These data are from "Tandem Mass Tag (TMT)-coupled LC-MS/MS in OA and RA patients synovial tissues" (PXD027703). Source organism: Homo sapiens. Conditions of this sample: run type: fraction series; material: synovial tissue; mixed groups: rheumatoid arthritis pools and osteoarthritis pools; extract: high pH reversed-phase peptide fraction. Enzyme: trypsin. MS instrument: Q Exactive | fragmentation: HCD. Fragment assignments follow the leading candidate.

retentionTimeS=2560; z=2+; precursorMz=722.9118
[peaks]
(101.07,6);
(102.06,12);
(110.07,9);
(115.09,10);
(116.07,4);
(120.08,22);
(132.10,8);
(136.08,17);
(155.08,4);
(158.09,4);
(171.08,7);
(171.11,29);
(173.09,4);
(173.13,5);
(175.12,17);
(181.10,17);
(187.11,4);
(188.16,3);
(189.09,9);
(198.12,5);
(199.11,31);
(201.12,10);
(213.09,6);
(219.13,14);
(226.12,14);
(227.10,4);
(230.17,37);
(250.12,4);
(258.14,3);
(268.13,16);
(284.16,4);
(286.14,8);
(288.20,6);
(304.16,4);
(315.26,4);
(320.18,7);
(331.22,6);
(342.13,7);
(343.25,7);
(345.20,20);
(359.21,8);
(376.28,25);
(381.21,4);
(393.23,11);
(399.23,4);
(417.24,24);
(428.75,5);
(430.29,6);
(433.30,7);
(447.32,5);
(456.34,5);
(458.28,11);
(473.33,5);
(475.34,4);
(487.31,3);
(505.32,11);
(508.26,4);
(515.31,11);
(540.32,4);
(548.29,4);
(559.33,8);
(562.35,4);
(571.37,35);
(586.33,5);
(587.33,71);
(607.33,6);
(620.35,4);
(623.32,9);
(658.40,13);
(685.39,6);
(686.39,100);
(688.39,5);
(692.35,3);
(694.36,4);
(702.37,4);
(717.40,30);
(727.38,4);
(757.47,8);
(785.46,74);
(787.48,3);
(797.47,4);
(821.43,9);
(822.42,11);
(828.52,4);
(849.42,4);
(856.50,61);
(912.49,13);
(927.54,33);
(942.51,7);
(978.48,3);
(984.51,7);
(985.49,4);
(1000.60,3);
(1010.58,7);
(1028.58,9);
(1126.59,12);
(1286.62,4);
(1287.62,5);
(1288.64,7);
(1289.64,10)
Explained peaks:
y1	132.10
y2	219.13
y3	320.18
y4	417.24
b1	345.20
b2	458.28
b3	587.33
b4	686.39
b5	785.46
b6	856.50
b7	927.54
b8	1028.58
y2-H2O	201.12
y4-H2O	399.23
b8-H2O	1010.58
a2	430.29
a3	559.33
a4	658.40
a5	757.47
int PTS-H2O	268.13
int PTS	286.14
immonium E	102.06
tag ion	230.17
What it could be:
  [TMT6plex]-DLEVVAATPTSL 99%
Modifications: a TMT 6/10/11-plex tag on the N-terminus
Bonds covered: 11 of 11
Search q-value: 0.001
From protein: Fibronectin (FN1, P02751)
Position in protein: 1544-1555
Precursor neutral mass: 1443.809 Da
Termini: one end was not made by the enzyme